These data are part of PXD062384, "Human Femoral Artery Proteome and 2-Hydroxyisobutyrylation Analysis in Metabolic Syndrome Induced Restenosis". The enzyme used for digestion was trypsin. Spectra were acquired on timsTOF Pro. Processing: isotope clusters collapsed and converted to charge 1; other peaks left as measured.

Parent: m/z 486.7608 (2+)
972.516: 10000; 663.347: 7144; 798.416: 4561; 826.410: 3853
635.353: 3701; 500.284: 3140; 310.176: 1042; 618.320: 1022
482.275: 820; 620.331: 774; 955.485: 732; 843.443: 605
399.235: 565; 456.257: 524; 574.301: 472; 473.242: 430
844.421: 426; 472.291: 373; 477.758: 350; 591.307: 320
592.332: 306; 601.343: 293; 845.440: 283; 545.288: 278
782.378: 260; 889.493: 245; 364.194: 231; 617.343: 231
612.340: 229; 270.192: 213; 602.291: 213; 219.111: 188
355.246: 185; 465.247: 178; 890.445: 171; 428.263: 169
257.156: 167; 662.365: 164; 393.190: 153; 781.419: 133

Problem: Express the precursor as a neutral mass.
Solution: 971.507 Da, i.e. (m/z − 1.00728) × 2.

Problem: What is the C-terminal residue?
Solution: Residue: lysine (K).

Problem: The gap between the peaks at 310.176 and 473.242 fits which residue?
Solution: Measured gap 163.066 versus residue mass 163.063: a match to tyrosine (Y).

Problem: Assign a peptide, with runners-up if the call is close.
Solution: RLETYYK
Confidence: 0.95

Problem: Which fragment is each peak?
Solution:
- b2, 270.19
- y2, 310.18
- b3, 399.24
- a4, 472.29
- y3, 473.24
- parent-H2O^2, 477.76
- b4-H2O, 482.28
- b4, 500.28
- a5, 635.35
- b5, 663.35
- a6, 798.42
- b6, 826.41
- parent, 972.52

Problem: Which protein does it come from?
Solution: Adenylate kinase isoenzyme 1 (AK1, P00568), residues 149 to 155.

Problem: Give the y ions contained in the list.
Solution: y2 and y3.